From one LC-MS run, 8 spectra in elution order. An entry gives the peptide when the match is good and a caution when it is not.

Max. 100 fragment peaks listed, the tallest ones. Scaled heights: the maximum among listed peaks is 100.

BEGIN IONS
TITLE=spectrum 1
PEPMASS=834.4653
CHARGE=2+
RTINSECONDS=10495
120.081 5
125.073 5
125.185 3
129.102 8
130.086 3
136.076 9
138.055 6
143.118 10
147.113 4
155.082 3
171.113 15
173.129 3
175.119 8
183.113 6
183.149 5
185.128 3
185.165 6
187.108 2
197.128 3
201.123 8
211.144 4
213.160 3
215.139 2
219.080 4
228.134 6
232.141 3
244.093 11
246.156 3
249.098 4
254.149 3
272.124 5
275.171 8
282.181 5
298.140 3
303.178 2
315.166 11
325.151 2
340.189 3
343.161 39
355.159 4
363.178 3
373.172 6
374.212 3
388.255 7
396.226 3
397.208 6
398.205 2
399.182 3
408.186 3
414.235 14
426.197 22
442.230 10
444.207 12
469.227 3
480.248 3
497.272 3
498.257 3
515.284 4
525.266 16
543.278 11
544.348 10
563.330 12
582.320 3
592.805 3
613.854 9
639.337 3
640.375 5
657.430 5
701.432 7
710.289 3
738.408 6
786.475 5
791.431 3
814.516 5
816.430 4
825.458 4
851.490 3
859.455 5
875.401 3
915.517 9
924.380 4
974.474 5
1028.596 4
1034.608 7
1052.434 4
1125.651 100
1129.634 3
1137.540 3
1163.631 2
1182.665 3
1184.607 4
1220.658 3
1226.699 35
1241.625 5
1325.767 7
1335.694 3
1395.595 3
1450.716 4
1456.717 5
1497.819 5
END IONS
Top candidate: VAGDVTPIEEIGVIGAK - 99%
PTMs: none | Calculated monoisotopic mass: 1666.9142 Da | Measured neutral mass: 1666.916 Da | Peptide ends: one end was not made by the enzyme
Explained peaks:
m/z 129.10: y_1-H2O
m/z 130.09: y_1-NH3
m/z 143.12: a_2
m/z 147.11: y_1
m/z 171.11: b_2
m/z 183.15: int PI-CO
m/z 185.17: int VI-CO
m/z 201.12: y_2-NH3
m/z 211.14: int PI
m/z 213.16: int VI
m/z 228.13: b_3
m/z 244.09: int AGD
m/z 272.12: int GDV
m/z 275.17: y_3
m/z 315.17: a_4
m/z 325.15: b_4-H2O
m/z 340.19: int PIE
m/z 343.16: b_4
m/z 373.17: int GDVT
m/z 388.26: y_4
m/z 414.24: a_5
m/z 442.23: b_5
m/z 469.23: int PIEE
m/z 515.28: a_6
m/z 525.27: b_6-H2O
m/z 543.28: b_6
m/z 544.35: y_6
m/z 563.33: y_11^2+
m/z 613.85: y_12^2+
m/z 639.34: int PIEEIG
m/z 657.43: y_7
m/z 786.48: y_8
m/z 825.46: p-H2O^2+
m/z 915.52: y_9
m/z 1028.60: y_10
m/z 1125.65: y_11
m/z 1226.70: y_12
m/z 1325.77: y_13
m/z 1497.82: y_15

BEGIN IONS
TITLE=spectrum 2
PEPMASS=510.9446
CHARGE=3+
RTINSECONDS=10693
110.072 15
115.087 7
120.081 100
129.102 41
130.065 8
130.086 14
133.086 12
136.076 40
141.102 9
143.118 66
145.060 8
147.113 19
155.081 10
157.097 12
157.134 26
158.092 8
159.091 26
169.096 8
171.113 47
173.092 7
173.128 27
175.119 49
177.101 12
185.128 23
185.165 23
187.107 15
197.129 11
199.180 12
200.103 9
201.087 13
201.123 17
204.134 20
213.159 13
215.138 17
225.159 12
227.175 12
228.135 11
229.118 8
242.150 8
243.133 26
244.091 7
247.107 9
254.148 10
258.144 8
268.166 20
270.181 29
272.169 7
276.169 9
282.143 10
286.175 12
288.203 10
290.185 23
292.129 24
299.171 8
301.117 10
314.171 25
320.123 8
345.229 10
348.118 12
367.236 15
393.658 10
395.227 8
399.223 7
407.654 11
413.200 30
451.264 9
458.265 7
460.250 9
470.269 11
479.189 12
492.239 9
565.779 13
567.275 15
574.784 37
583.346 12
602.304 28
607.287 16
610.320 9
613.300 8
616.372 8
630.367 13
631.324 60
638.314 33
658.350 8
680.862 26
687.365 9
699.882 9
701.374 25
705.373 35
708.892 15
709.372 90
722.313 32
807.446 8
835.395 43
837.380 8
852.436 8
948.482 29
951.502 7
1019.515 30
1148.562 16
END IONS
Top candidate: IGVLEALIDKC(+57.02)D(+57.02)K - 60% / IGVLEALIDK(+57.02)C(+57.02)DK - 15% / other - 25%
Too few site-determining ions to place the modification firmly.
Measured neutral mass: 1529.812 Da
Explained peaks (first sequence):
m/z 129.10: y_1-H2O
m/z 130.09: y_1-NH3
m/z 143.12: a_2
m/z 147.11: y_1
m/z 171.11: b_2
m/z 270.18: b_3
m/z 314.17: int LEA
m/z 399.22: int GVLE
m/z 479.19: y_3
m/z 565.78: y_9-H2O^2+
m/z 574.78: y_9^2+
m/z 583.35: b_6
m/z 607.29: y_4
m/z 631.32: y_10^2+
m/z 680.86: y_11^2+
m/z 709.37: y_12^2+
m/z 722.31: y_5
m/z 835.40: y_6
m/z 948.48: y_7
m/z 1019.52: y_8
m/z 1148.56: y_9

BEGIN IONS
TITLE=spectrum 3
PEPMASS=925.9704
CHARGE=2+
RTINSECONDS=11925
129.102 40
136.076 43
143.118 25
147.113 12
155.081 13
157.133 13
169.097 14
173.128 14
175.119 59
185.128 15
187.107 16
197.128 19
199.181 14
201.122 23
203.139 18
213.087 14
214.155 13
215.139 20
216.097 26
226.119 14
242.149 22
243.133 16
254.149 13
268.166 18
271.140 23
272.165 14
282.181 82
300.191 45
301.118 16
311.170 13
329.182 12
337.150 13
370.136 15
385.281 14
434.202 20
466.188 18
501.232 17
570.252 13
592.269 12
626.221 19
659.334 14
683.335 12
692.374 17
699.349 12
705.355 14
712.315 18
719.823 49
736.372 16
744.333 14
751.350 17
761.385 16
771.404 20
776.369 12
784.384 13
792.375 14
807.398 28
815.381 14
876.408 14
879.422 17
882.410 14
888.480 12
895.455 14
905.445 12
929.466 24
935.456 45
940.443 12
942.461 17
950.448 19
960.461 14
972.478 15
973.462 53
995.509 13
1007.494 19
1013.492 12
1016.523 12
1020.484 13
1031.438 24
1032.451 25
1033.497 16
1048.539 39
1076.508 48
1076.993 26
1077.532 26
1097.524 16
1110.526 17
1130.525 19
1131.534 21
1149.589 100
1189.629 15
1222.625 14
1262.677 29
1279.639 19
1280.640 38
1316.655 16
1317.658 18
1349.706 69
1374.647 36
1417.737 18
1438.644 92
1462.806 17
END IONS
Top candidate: GDSQLSITLQDFQIER as its M+1 isotope - 99%
PTMs: none | Calculated monoisotopic mass: 1848.9218 Da | Measured neutral mass: 1849.926 Da (M+1 peak)
Explained peaks:
m/z 175.12: y_1
m/z 311.17: int SQL-H2O
m/z 329.18: int SQL
m/z 370.14: b_4-H2O
m/z 501.23: b_5
m/z 570.25: b_6-H2O
m/z 683.34: b_7-H2O
m/z 692.37: y_5
m/z 784.38: b_8-H2O
m/z 807.40: y_6
m/z 935.46: y_7
m/z 1048.54: y_8
m/z 1149.59: y_9
m/z 1262.68: y_10
m/z 1349.71: y_11
m/z 1462.81: y_12

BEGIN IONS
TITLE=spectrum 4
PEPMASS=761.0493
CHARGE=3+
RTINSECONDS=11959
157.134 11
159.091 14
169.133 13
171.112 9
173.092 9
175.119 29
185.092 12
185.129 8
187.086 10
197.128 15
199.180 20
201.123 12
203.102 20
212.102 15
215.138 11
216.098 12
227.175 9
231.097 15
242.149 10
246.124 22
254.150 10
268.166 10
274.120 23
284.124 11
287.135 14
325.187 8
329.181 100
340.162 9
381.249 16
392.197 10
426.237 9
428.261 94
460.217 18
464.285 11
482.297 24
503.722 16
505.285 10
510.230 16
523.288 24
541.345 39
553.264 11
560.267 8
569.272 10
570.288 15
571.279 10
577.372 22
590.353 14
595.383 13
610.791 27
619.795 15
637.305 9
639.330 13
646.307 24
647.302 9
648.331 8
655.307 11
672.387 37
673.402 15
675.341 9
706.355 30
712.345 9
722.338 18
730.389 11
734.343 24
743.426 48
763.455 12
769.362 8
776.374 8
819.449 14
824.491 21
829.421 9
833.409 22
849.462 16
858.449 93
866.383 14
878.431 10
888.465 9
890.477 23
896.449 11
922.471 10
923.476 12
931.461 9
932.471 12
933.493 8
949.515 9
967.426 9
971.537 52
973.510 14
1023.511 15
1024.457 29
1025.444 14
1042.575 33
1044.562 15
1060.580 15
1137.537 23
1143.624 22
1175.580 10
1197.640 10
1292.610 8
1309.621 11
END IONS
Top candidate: (+42.01)-SVHEPM(+15.99)QTGITAIDAMIPVGR - 45% / other - 55%
Measured neutral mass: 2280.126 Da
Explained peaks:
m/z 175.12: y_1
m/z 201.12: a_2
m/z 254.15: int PVG
m/z 287.14: int QTG
m/z 428.26: y_4
m/z 541.35: y_5
m/z 639.33: y_18^3+
m/z 647.30: b_12-NH3^2+
m/z 672.39: y_6
m/z 712.35: b_13^2+
m/z 743.43: y_7
m/z 858.45: y_8
m/z 971.54: y_9
m/z 1025.44: b_9
m/z 1042.58: y_10
m/z 1143.62: y_11
m/z 1292.61: b_12-H2O

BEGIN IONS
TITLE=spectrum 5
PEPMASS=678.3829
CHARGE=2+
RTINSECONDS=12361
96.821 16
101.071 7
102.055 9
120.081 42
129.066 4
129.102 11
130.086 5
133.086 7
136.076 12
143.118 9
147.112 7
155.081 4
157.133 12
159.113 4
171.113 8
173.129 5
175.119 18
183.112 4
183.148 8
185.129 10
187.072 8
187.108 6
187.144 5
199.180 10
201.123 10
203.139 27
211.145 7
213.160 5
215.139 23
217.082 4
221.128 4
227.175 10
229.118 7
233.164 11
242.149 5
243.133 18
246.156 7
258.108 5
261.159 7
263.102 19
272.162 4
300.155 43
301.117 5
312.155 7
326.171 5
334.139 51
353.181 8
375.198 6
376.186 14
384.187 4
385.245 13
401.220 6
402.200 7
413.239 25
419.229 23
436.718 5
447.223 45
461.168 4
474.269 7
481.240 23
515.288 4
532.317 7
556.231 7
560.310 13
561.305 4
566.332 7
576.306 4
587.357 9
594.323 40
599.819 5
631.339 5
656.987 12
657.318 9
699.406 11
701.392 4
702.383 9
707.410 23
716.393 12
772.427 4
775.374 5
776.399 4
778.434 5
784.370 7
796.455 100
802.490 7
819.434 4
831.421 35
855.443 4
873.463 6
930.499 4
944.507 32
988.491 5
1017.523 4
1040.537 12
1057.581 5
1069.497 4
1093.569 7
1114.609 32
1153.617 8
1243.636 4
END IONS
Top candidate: FDAILPPGTGAILA - 99%
PTMs: none | Calculated monoisotopic mass: 1354.7497 Da | Measured neutral mass: 1354.751 Da | Peptide ends: one end was not made by the enzyme
Explained peaks:
m/z 120.08: imm. F
m/z 185.13: y_2-H2O
m/z 203.14: y_2
m/z 242.15: int GAI
m/z 263.10: b_2
m/z 300.16: int DAI
m/z 334.14: b_3
m/z 353.18: int PPGT
m/z 384.19: int PGTGA
m/z 413.24: int DAIL
m/z 419.23: a_4
m/z 447.22: b_4
m/z 481.24: int PPGTGA
m/z 560.31: b_5
m/z 699.41: y_8
m/z 796.46: y_9
m/z 1040.54: b_11
m/z 1153.62: b_12

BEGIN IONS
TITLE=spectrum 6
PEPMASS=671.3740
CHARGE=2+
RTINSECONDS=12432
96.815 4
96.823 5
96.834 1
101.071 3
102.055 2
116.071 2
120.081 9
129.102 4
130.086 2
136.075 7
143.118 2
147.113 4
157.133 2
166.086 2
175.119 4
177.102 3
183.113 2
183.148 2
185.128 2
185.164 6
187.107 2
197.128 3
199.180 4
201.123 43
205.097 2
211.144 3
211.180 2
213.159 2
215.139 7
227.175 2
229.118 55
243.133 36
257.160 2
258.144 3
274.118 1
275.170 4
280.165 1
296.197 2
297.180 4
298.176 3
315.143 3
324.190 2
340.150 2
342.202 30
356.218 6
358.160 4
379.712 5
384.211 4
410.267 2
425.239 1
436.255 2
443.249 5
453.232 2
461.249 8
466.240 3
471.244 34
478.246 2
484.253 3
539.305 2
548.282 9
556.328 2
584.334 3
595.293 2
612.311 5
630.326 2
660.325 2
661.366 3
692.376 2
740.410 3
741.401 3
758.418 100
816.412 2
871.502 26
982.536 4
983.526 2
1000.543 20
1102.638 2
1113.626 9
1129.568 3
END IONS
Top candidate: DLLEIPLSWQK - 99%
PTMs: none | Calculated monoisotopic mass: 1340.7340 Da | Measured neutral mass: 1340.733 Da
Explained peaks:
m/z 101.07: imm. Q
m/z 102.06: imm. E
m/z 129.10: y_1-H2O
m/z 130.09: y_1-NH3
m/z 147.11: y_1
m/z 183.15: int IP-CO
m/z 199.18: int LL-CO
m/z 201.12: a_2
m/z 211.14: int IP
m/z 215.14: int LE-CO
m/z 227.18: int LL
m/z 229.12: b_2
m/z 243.13: int LE
m/z 257.16: y_2-H2O
m/z 258.14: y_2-NH3
m/z 274.12: int SW
m/z 275.17: y_2
m/z 280.17: int PLS-H2O
m/z 298.18: int PLS
m/z 315.14: int WQ
m/z 324.19: b_3-H2O
m/z 342.20: b_3
m/z 356.22: int LLE
m/z 379.71: y_6^2+
m/z 436.26: y_7^2+
m/z 443.25: a_4
m/z 453.23: b_4-H2O
m/z 461.25: y_3
m/z 471.24: b_4
m/z 484.25: int PLSW
m/z 548.28: y_4
m/z 584.33: b_5
m/z 612.31: int PLSWQ
m/z 661.37: y_5
m/z 740.41: y_6-H2O
m/z 758.42: y_6
m/z 871.50: y_7
m/z 982.54: y_8-H2O
m/z 983.53: y_8-NH3
m/z 1000.54: y_8
m/z 1113.63: y_9

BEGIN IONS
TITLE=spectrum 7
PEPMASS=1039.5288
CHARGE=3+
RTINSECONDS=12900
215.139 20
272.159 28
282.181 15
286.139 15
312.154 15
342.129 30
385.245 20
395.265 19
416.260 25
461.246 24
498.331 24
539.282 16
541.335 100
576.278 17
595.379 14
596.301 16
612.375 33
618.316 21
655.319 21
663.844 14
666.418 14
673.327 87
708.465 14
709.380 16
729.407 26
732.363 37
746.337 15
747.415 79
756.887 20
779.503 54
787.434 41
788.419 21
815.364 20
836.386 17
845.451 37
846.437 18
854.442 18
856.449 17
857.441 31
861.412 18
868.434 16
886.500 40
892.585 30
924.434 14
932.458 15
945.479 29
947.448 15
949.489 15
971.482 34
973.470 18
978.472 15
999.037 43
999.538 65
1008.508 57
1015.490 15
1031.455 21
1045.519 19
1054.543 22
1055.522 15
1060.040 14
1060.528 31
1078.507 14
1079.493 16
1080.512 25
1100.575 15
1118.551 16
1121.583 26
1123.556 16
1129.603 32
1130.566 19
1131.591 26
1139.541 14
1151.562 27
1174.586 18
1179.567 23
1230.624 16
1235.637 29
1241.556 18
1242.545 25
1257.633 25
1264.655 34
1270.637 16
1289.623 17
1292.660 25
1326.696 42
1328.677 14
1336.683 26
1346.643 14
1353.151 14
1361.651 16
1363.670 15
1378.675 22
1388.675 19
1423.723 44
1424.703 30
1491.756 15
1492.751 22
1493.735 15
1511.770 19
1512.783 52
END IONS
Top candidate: HPAIQTVPYN(+0.98)GLAESLSTNLYLNSDGAIR as its M+1 isotope - 90%
PTMs: deamidation on N10 | Calculated monoisotopic mass: 3114.5622 Da | Measured neutral mass: 3115.565 Da (M+1 peak)
Explained peaks:
m/z 282.18: int PAI
m/z 286.14: int N(+0.98)GL
m/z 416.26: y_4
m/z 618.32: y_6
m/z 729.41: b_7-H2O
m/z 732.36: y_7
m/z 747.42: b_7
m/z 845.45: y_8
m/z 868.43: y_16-NH3^2+
m/z 932.46: b_18-NH3^2+
m/z 1008.51: y_9
m/z 1045.52: b_20-H2O^2+
m/z 1054.54: b_20^2+
m/z 1121.58: y_10
m/z 1179.57: b_11
m/z 1235.64: y_11
m/z 1292.66: b_12
m/z 1336.68: y_12
m/z 1423.72: y_13
m/z 1492.75: b_14

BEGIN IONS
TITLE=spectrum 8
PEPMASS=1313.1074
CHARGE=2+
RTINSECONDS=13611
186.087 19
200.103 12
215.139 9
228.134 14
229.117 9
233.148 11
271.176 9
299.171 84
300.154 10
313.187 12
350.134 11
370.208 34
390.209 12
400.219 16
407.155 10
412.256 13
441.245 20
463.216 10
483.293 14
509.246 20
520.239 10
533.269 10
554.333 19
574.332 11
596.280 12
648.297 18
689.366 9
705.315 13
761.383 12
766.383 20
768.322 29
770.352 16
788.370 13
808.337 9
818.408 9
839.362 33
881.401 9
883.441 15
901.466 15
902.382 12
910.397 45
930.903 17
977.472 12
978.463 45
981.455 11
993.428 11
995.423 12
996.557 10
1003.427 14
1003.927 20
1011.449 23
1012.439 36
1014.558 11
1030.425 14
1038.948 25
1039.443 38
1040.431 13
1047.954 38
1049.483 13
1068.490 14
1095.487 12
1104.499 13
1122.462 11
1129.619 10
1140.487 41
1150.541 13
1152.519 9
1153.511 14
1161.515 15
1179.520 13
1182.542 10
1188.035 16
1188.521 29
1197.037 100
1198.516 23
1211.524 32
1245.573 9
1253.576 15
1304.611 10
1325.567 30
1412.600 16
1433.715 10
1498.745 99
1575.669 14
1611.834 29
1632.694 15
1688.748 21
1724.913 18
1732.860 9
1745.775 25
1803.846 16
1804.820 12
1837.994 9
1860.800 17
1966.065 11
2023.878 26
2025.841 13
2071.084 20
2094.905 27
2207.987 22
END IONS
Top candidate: SNHGLSGDAATEANSYID(+57.02)YAINALT - 70% / other - 30%
Measured neutral mass: 2624.200 Da
Explained peaks:
m/z 186.09: int AN
m/z 215.14: y_2-H2O
m/z 228.13: int IN
m/z 233.15: y_2
m/z 299.17: int AIN
m/z 370.21: int AINA
m/z 400.22: y_4-H2O
m/z 407.16: int D(+57.02)YA
m/z 412.26: int INAL
m/z 509.25: b_5
m/z 520.24: int ID(+57.02)YA
m/z 596.28: b_6
m/z 768.32: b_8
m/z 839.36: b_9
m/z 910.40: b_10
m/z 930.90: b_18^2+
m/z 993.43: b_11-H2O
m/z 1003.43: b_19-H2O^2+
m/z 1003.93: b_19-NH3^2+
m/z 1011.45: b_11
m/z 1012.44: b_19^2+
m/z 1038.95: b_20-H2O^2+
m/z 1039.44: b_20-NH3^2+
m/z 1047.95: b_20^2+
m/z 1095.49: b_21-H2O^2+
m/z 1104.50: b_21^2+
m/z 1140.49: b_12
m/z 1152.52: b_22-H2O^2+
m/z 1161.52: b_22^2+
m/z 1188.04: b_23-H2O^2+
m/z 1188.52: b_23-NH3^2+
m/z 1197.04: b_23^2+
m/z 1211.52: b_13
m/z 1253.58: b_24^2+
m/z 1304.61: p-NH3^2+
m/z 1325.57: b_14
m/z 1412.60: b_15
m/z 1575.67: b_16
m/z 1688.75: b_17
m/z 1860.80: b_18
m/z 2023.88: b_19
m/z 2094.91: b_20
m/z 2207.99: b_21

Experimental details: Conditions of this sample: organism: Synechococcus; treatment: uninfected. Digestion: trypsin. Mass spectrometer: Q Exactive. Fragmentation method: HCD.